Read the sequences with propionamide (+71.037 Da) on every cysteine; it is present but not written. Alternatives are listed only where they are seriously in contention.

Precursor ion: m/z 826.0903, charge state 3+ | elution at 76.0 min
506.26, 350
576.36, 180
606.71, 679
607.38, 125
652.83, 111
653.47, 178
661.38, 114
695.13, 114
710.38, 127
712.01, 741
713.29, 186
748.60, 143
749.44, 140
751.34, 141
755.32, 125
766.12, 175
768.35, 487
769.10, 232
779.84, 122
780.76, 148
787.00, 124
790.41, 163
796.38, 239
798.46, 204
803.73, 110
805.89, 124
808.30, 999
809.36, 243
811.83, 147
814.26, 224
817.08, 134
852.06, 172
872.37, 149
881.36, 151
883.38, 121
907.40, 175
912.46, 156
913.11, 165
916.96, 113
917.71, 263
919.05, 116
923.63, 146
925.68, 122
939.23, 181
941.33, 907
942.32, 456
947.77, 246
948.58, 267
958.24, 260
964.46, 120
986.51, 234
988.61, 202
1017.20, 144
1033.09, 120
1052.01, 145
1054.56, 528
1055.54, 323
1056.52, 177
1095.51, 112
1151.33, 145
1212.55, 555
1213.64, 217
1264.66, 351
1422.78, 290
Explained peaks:
y(4)	506.26
y(7)	881.36
y(10)	1212.55
y(10) 2+	606.71
y(12)	1422.78
y(12) 2+	712.01
y(13) 2+	768.35
y(16) 2+	939.23
b(6)	713.29
b(8)	941.33
b(9)	1054.56
b(10) 2+	576.36
b(11)	1264.66
b(14) 2+	798.46
b(16) 2+	912.46
b(17) 2+	986.51
b(8) isotope	942.32
b(9) isotope	1055.54
y(10) isotope	1213.64
Match: ELIEDLDILPLPAYDLFPM[+15.9949]DK (prob. 0.99)
PTMs: oxidation on M19 | Precursor error: -0.2 ppm | Matched intensity: 47% | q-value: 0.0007

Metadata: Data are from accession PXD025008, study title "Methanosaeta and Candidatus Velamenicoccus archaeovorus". Sample details: run type: fraction series; organism: Methanosaeta and Candidatus Velamenicoccus archaeovorus (enrichment culture); material: cells; medium: methanogenic medium with limonene as carbon source; extract: 10 000 S pellet (10kS cells); fraction: gel slice 02. The protein sample was treated with trypsin for digestion. Instrument used: LTQ Orbitrap Velos. Fragmentation used: CID. Expect fragment mass errors of up to 0.5 m/z.